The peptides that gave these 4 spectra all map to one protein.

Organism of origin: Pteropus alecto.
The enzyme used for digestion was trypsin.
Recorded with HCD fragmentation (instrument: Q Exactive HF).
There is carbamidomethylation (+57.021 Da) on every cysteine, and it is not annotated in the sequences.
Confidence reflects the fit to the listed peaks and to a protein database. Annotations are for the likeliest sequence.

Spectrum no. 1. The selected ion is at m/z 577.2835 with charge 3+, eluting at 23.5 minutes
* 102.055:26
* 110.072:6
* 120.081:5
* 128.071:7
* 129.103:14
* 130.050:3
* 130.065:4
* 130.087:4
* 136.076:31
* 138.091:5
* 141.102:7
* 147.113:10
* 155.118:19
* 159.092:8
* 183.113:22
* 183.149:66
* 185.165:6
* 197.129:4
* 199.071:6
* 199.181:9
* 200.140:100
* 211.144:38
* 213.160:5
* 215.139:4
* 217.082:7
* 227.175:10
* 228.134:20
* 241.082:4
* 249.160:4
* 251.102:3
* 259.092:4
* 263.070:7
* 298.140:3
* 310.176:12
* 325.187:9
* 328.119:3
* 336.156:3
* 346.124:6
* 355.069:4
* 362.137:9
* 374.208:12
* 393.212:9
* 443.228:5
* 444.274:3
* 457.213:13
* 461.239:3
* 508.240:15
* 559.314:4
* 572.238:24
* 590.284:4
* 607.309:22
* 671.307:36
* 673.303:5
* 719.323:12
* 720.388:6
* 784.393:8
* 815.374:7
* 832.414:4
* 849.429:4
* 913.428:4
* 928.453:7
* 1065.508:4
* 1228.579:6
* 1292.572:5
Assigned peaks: 147.11 is y1 +K, 310.18 is y2 +Y, 457.21 is y3 +M[+15.9949], 572.24 is y4 +D, 671.31 is y5 +V, 336.16 is y5^2, 784.39 is y6 +I, 913.43 is y7 +E, 1292.57 is y10 +YSE, 228.13 is b2 +NL, 325.19 is b3 +P, 129.10 is y1-18, 130.09 is y1-17, 393.21 is y3-64, 508.24 is y4-64, 607.31 is y5-64, 720.39 is y6-64, 1065.51 is y9-64, 1228.58 is y10-64, 200.14 is a2, 346.12 is internal SEE, 362.14 is internal VDM[+15.9949], 374.21 is internal PIY, 461.24 is internal PIYS, 590.28 is internal PIYSE, 719.32 is internal PIYSEE, 102.06 is E immonium, 136.08 is Y immonium
Suggested sequence: NLPIYSEEIVDM[+15.9949]YK
ID confidence: 0.99

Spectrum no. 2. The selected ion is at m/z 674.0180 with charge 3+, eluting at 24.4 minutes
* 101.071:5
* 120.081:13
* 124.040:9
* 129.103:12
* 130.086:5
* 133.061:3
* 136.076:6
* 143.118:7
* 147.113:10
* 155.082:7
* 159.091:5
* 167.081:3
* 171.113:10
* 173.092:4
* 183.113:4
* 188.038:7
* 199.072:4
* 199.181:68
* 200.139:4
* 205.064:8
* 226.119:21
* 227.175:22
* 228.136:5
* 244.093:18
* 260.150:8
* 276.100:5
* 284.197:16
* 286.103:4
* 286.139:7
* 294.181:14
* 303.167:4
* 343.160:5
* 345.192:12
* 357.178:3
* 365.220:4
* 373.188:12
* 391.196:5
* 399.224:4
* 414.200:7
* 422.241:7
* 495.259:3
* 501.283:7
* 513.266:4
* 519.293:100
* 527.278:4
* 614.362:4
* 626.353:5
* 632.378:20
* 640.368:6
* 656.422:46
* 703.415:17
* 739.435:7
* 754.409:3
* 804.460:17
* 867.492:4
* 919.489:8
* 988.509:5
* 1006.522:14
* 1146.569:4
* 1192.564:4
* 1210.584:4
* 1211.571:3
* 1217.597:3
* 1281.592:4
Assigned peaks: 147.11 is y1 +K, 294.18 is y2 +F, 365.22 is y3 +A, 183.11 is y3^2, 422.24 is y4 +G, 519.29 is y5 +P, 260.15 is y5^2, 632.38 is y6 +L, 703.42 is y7 +A, 804.46 is y8 +T, 919.49 is y9 +D, 1006.52 is y10 +S, 1210.58 is y12 +GM[+15.9949], 227.18 is b2 +II, 284.20 is b3 +G, 640.37 is b6 +LDQ, 739.44 is b7 +V, 867.49 is b9 +AG, 129.10 is y1-18, 130.09 is y1-17, 988.51 is y10-18, 1192.56 is y12-18, 199.18 is a2, 143.12 is internal IG-28, 155.08 is internal PG, 171.11 is internal IG, 173.09 is internal TA, 200.14 is internal QV-28, 205.06 is internal GM[+15.9949], 226.12 is internal PGA, 228.14 is internal QV, 244.09 is internal DQ, 276.10 is internal AGM[+15.9949], 286.14 is internal GLD, 343.16 is internal DQV, 357.18 is internal LDQ, 373.19 is internal PGAF, 399.22 is internal IGLD, 414.20 is internal GLDQ, 101.07 is Q immonium, 120.08 is F immonium
Suggested sequence: IIGLDQVAGM[+15.9949]SDTALPGAFK
ID confidence: 0.99

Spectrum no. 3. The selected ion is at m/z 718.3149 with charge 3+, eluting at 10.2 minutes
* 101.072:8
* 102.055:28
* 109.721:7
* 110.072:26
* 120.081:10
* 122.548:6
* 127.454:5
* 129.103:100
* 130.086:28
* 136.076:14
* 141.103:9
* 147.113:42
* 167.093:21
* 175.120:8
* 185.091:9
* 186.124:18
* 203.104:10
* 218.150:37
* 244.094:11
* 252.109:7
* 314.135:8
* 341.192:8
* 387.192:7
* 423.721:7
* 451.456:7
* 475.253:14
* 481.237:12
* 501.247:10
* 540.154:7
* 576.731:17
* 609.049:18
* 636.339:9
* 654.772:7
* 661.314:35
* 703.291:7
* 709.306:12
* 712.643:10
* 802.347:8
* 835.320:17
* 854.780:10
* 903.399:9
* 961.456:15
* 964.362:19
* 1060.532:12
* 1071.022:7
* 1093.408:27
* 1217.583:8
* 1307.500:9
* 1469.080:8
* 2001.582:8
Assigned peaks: 147.11 is y1 +K, 218.15 is y2 +A, 475.25 is y5 +GAE, 661.31 is y7 +AD, 423.72 is y9^2 +GK, 961.46 is y10 +D, 481.24 is y10^2, 1060.53 is y11 +V, 186.12 is b2 +KG, 835.32 is b8, 964.36 is b9 +E, 1093.41 is b10 +E, 1307.50 is b12 +VD, 129.10 is y1-18, 130.09 is y1-17, 712.64 is prec-17^3, 244.09 is internal ADG, 102.06 is E immonium
Suggested sequence: KGTGECSDEEVDGKADGAEAK
ID confidence: 0.99

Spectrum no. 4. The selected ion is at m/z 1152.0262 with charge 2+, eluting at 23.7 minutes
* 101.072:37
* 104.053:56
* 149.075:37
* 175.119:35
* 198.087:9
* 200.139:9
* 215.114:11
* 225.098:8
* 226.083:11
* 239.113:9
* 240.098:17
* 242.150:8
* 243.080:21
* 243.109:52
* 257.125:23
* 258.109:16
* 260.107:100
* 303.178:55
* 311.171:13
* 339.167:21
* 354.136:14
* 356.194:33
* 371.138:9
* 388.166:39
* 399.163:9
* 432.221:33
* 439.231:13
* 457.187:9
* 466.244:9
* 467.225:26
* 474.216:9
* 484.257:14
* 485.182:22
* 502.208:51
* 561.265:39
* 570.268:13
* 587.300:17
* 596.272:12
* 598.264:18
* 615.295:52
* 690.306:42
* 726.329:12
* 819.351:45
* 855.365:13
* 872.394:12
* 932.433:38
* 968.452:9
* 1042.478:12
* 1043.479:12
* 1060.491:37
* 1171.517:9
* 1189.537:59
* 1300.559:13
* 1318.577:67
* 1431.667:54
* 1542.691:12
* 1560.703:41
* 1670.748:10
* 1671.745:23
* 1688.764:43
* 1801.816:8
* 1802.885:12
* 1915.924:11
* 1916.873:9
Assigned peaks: 175.12 is y1 +R, 303.18 is y3 +GA, 432.22 is y4 +E, 561.27 is y5 +E, 690.31 is y6 +E, 819.35 is y7 +E, 932.43 is y8 +L, 1060.49 is y9 +Q, 1189.54 is y10 +E, 1318.58 is y11 +E, 1431.67 is y12 +L, 1560.70 is y13 +E, 1688.76 is y14 +Q, 260.11 is b2 +MQ, 388.17 is b3 +Q, 502.21 is b4 +N, 615.30 is b5 +I, 872.39 is b7 +QE, 1042.48 is y9-18, 1171.52 is y10-18, 1300.56 is y11-18, 1542.69 is y13-18, 1670.75 is y14-18, 1671.75 is y14-17, 243.08 is b2-17, 371.14 is b3-17, 485.18 is b4-17, 598.26 is b5-17, 726.33 is b6-17, 855.37 is b7-17, 968.45 is b8-17, 474.22 is a4, 587.30 is a5, 215.11 is internal QN-28, 240.10 is internal QE-18, 242.15 is internal IQ, 243.11 is internal QN, 257.13 is internal QQ, 258.11 is internal QE, 356.19 is internal QNI, 101.07 is Q immonium, 104.05 is M immonium, 1043.48 is y9-18 isotope
Suggested sequence: MQQNIQELEEQLEEEEGAR
ID confidence: 0.99

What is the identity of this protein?
Myosin-9 (PAL_GLEAN10015410, L5KG11).